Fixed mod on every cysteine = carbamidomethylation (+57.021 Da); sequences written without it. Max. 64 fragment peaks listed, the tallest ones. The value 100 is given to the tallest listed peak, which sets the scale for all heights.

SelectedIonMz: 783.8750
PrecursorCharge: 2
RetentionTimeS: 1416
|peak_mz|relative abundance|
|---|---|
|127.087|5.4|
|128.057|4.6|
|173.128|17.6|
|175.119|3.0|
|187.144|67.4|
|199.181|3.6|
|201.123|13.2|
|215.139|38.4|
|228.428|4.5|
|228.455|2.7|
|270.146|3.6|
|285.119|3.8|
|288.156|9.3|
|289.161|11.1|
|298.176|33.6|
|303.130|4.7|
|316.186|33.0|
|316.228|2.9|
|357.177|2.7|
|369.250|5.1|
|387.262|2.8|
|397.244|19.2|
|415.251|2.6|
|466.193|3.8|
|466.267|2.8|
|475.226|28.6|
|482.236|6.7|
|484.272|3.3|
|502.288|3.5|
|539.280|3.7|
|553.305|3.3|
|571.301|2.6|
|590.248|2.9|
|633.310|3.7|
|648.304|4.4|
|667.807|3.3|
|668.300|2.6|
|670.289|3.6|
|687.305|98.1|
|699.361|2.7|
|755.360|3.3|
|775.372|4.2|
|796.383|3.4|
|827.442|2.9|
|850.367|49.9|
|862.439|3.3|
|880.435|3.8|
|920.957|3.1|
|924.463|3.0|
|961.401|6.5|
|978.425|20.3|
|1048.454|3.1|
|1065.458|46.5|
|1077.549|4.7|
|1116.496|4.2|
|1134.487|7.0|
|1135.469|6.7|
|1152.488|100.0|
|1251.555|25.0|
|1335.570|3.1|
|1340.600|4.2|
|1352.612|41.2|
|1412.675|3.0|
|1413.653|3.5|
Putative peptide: TITVSSQYPDGEGGR
Estimated confidence: secure
Also possible: n/a
Chemical formula: C65H103N19O26; Calculated mass: 1565.7322 Da; Share of listed intensity explained: 87%; Backbone bonds with an ion: 11 of 14; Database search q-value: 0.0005; Protein: Collagen type XII alpha 1 chain (Col12a1, A0A0G2KAJ7); Residues: 1822-1836; Protein's organism: Rattus norvegicus; Order not shown by the fragments: T1-I2, G11-E12
Peak annotations: 175.119 (y1) | 289.161 (y3) | 475.226 (y5) | 590.248 (y6) | 687.305 (y7) | 850.367 (y8) | 978.425 (y9) | 1065.458 (y10) | 1152.488 (y11) | 1251.555 (y12) | 1352.612 (y13) | 215.139 (b2) | 316.186 (b3) | 415.251 (b4) | 502.288 (b5) | 880.435 (b8) | 961.401 (y9-NH3) | 1134.487 (y11-H2O) | 1135.469 (y11-NH3) | 1335.570 (y13-NH3) | 667.807 (y13-H2O 2+) | 668.300 (y13-NH3 2+) | 298.176 (b3-H2O) | 397.244 (b4-H2O) | 484.272 (b5-H2O) | 571.301 (b6-H2O) | 699.361 (b7-H2O) | 187.144 (a2) | 387.262 (a4) | 173.128 (internal-TV-CO) | 201.123 (internal-TV) | 270.146 (internal-TVS-H2O) | 285.119 (internal-SSQ-H2O) | 288.156 (internal-TVS) | 303.130 (internal-SSQ) | 466.193 (internal-SSQY)

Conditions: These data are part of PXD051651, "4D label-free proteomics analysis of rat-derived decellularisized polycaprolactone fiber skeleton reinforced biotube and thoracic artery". The sample comes from Rattus norvegicus. Protein cleavage by trypsin. Note that the data were acquired on Orbitrap Fusion with HCD fragmentation.